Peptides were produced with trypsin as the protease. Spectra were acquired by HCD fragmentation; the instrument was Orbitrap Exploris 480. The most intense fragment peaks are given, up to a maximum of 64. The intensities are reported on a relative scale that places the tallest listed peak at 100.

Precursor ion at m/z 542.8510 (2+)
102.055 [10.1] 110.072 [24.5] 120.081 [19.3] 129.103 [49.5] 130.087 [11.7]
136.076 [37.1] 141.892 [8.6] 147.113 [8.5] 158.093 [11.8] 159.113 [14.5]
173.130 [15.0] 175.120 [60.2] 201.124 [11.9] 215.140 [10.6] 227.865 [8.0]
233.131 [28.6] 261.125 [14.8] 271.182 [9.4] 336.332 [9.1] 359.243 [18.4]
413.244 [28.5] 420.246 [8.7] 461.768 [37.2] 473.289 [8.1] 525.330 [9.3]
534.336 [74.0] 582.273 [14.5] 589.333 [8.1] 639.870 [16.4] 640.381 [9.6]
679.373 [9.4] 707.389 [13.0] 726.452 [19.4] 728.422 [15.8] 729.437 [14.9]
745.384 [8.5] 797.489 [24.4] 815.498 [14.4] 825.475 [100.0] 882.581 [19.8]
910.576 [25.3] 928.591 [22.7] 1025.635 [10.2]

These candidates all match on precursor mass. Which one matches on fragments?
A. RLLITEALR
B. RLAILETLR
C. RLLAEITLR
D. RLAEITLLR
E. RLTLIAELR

Answer A: RLLITEALR.

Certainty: 99%
Explained peaks: 102.055 imm E; 158.093 y1-NH3; 175.120 y1; 359.243 y3; 534.336 p-NH3^2; 589.333 y5; 726.452 b6; 797.489 b7; 815.498 y7; 882.581 a8; 910.576 b8; 928.591 y8